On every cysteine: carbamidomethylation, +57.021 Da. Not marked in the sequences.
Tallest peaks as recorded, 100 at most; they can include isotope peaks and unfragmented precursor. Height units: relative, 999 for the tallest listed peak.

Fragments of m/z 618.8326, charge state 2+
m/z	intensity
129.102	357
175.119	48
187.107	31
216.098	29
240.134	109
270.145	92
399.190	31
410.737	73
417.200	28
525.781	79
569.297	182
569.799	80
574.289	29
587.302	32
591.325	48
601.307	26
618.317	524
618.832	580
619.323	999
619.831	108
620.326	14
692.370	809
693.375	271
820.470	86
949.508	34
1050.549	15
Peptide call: VSTEKPGISYR
Match probability: 99%
Other possibilities: none
PTMs: none
Chemical formula: C54H89N15O18
Theoretical neutral mass: 1235.6510 Da
Error: -0.3 ppm
Matched intensity: 52%
Precursor neutral mass: 1235.651 Da
Residues the ladder does not order: P6-Y10
Ion assignments: 175.12 [y1]; 187.11 [b2]; 270.15 [b3-H2O]; 399.19 [b4-H2O]; 410.74 [y7++]; 417.20 [b4]; 525.78 [y9++]; 569.30 [y10++]; 569.80 [y10++ 13C]; 618.83 [precursor++]; 692.37 [y6]; 693.38 [y6 13C]; 820.47 [y7]; 949.51 [y8]; 1050.55 [y9]

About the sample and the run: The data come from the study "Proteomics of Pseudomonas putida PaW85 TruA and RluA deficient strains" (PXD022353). The sample derives from Pseudomonas putida KT2440. The proteins underwent trypsin digestion. MS instrument: LTQ Orbitrap XL.